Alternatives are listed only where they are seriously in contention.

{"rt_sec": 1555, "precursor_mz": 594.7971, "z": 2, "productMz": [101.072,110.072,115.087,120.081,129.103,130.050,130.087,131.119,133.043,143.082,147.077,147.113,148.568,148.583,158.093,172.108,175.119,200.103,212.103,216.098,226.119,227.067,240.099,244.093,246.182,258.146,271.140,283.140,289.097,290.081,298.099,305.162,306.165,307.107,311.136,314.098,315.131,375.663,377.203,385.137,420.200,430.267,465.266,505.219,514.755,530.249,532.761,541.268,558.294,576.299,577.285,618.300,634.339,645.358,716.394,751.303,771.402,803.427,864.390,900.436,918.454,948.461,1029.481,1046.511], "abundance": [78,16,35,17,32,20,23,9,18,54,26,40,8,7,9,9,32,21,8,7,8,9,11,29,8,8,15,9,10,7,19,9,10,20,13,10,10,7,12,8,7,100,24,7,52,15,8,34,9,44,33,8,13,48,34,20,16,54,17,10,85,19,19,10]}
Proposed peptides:
- AAQDSASQPSVK	confident
Theoretical neutral mass: 1187.5782 Da; Source protein: (E3-independent) E2 ubiquitin-conjugating enzyme (UBE2O, A0A8V1ACU3); Residues: 1200-1211; Precursor neutral mass: 1187.580 Da; Residues the ladder does not order: S7-Q8, P9-S10
Ions assigned: [(101.072, "imm. Q"), (115.087, "a2"), (129.103, "y1-H2O"), (130.087, "y1-NH3"), (143.082, "b2"), (147.113, "y1"), (172.108, "internal AQ-CO"), (200.103, "internal AQ"), (216.098, "internal SQ"), (226.119, "internal QP"), (244.093, "internal QD"), (246.182, "y2"), (271.140, "b3"), (315.131, "internal AQD"), (430.267, "y4"), (514.755, "y10-H2O²⁺"), (645.358, "y6"), (716.394, "y7"), (803.427, "y8"), (900.436, "y9-H2O"), (918.454, "y9"), (1029.481, "y10-NH3"), (1046.511, "y10")]

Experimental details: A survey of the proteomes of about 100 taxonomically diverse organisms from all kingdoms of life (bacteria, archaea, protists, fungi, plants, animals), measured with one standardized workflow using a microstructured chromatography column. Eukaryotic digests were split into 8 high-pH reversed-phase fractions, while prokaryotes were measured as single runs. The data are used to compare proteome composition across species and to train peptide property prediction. Conditions of this sample: organism: Gallus gallus; fraction: high-pH fraction 7. Digestion: trypsin. These are HCD spectra acquired on Q Exactive.